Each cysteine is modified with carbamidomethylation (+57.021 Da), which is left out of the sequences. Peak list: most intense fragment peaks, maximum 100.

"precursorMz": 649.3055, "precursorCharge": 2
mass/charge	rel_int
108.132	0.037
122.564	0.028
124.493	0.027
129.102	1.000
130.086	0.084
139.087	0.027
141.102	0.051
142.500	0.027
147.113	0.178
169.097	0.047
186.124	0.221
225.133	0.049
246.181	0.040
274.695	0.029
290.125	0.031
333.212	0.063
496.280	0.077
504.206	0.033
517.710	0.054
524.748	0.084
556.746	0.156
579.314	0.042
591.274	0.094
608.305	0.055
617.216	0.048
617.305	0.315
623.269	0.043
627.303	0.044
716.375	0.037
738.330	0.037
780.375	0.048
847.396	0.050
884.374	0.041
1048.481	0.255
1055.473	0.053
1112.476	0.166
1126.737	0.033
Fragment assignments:
y1-18 129.102
y1-17 130.086
y1 147.113
b2-17 169.097
b2 186.124
b3-18 225.133
y2 246.181
y3 333.212
y4 496.280
b10-18(2+) 517.710
y10-64(2+) 524.748
y10(2+) 556.746
y5-64 579.314
precursor-64(2+) 617.305
y6-64 716.375
b8-64 738.330
y6 780.375
y10-64 1048.481
y9 1055.473
y10 1112.476
Possible sequences:
  GKGGSMHM(+15.99)YSVK, more likely than not
  GKGGSM(+15.99)HMYSVK, less likely
Neutral mass: 1296.596 Da

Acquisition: The study covers Leishmania tarentolae and Trypanosoma cruzi cruzi. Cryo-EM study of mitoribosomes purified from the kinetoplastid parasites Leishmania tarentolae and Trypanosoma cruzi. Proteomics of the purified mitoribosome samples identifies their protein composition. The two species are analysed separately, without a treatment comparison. The instrument used was Q Exactive.